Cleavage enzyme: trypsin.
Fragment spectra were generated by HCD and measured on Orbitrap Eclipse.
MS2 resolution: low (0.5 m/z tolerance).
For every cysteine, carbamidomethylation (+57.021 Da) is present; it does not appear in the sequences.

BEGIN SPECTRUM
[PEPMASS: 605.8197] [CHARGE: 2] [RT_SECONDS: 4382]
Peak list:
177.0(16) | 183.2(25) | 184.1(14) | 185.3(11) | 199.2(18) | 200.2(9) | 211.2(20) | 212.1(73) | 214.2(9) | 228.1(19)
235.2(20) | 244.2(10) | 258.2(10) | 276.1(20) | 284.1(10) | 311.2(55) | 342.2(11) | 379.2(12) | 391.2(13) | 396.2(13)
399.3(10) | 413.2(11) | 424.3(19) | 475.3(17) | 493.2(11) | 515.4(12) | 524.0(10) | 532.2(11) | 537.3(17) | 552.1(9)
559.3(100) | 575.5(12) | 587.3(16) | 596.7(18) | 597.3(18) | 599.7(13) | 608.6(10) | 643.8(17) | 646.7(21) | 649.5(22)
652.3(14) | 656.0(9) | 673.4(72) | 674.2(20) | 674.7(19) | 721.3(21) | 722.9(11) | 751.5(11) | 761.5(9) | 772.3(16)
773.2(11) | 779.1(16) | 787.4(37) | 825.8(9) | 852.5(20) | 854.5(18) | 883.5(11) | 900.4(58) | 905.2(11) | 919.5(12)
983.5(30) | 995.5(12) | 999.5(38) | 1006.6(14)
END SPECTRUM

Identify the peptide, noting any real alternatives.
  PNVLLDPADEK 0.99

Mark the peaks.
b2 at 212.1 | y2-H2O at 258.2 | y2 at 276.1 | b3 at 311.2 | y3 at 391.2 | a4 at 396.2 | b4 at 424.3 | b5 at 537.3 | y5 at 559.3 | precursor-H2O++ at 596.7 | b6 at 652.3 | y7 at 787.4 | y8-NH3 at 883.5 | y8 at 900.4 | y9 at 999.5

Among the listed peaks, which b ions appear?
b2, b3, b4, b5 and b6.

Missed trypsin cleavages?
It has none.

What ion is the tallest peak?
Ion y5 is the peak at m/z 559.3: the last 5 residues (PADEK), charge 1+.